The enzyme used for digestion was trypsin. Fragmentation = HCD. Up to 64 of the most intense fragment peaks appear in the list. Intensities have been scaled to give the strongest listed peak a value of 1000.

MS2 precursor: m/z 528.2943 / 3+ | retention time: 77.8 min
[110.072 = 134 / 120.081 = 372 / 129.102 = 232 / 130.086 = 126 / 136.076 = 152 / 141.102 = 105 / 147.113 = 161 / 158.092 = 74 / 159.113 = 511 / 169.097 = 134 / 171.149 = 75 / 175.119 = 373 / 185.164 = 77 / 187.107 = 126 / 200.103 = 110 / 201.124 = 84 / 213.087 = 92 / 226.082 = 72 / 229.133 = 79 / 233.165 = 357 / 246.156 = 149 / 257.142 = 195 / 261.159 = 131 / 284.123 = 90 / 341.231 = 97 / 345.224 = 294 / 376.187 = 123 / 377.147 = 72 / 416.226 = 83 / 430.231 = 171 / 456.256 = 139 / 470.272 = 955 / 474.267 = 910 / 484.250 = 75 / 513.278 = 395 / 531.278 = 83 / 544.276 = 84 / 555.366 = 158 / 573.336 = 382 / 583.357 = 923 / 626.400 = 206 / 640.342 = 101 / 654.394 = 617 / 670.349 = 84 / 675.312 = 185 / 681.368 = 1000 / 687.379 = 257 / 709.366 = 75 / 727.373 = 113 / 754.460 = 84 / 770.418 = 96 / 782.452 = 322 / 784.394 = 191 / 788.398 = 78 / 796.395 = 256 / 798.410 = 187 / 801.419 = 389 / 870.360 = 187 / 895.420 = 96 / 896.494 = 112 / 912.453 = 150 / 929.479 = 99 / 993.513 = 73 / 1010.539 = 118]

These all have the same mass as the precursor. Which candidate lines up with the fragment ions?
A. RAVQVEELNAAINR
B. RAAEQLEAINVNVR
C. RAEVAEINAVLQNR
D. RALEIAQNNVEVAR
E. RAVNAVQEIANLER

Answer: D, RALEIAQNNVEVAR.

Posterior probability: 99%
Peak annotations: 175.119 y1; 246.156 y2; 345.224 y3; 474.267 y4; 573.336 y5; 687.379 y6; 801.419 y7; 929.479 y8; 341.231 b3; 470.272 b4; 583.357 b5; 654.394 b6; 782.452 b7; 896.494 b8; 1010.539 b9; 158.092 y1-NH3; 229.133 y2-NH3; 456.256 y4-H2O; 670.349 y6-NH3; 784.394 y7-NH3; 912.453 y8-NH3; 993.513 b9-NH3; 555.366 a5; 626.400 a6; 754.460 a7; 200.103 int AQ